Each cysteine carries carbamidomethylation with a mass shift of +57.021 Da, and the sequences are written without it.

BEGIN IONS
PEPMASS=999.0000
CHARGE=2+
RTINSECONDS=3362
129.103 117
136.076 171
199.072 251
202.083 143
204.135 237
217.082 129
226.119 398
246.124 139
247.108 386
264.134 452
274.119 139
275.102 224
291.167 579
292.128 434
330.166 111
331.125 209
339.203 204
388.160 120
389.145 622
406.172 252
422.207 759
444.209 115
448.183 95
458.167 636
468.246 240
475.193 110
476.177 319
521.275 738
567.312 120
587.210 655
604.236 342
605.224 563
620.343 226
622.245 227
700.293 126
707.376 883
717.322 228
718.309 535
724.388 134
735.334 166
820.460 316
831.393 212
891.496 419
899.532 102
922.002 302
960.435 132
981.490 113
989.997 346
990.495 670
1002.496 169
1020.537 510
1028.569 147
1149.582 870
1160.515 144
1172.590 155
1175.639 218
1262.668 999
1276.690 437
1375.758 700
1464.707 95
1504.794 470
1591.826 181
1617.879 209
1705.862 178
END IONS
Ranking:
1. QYNSEILEEAISVVMSGK (confident, 99%)
Elemental formula: C86H141N21O31S; Error: +1.6 ppm; Matched intensity: 75%; Source protein: Ligand-dependent corepressor (LCOR, Q96JN0); Residues whose order the peaks leave open: Q1-Y2, G17-K18
Annotated peaks: y2 (204.135), y3 (291.167), y4 (422.207), y5 (521.275), y6 (620.343), y7 (707.376), y8 (820.460), y9 (891.496), y10 (1020.537), y11 (1149.582), y12 (1262.668), y13 (1375.758), y14 (1504.794), y15 (1591.826), y16 (1705.862), b2 (292.128), b3 (406.172), b5 (622.245), b6 (735.334), y1-H2O (129.103), b2-H2O (274.119), b2-NH3 (275.102), b3-H2O (388.160), b3-NH3 (389.145), b4-H2O (475.193), b4-NH3 (476.177), b5-H2O (604.236), b5-NH3 (605.224), b6-H2O (717.322), b6-NH3 (718.309), b7-NH3 (831.393), b8-NH3 (960.435), b10-NH3 (1160.515), a2 (264.134), precursor-H2O++ (989.997), precursor-NH3++ (990.495), int SE-H2O (199.072), int NS (202.083), int SE (217.082), int SEI (330.166), int NSE (331.125), int NSEI (444.209), imm Y (136.076)

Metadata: The origin of the sample is Homo sapiens. Enzyme: trypsin. Method used for fragmentation: HCD.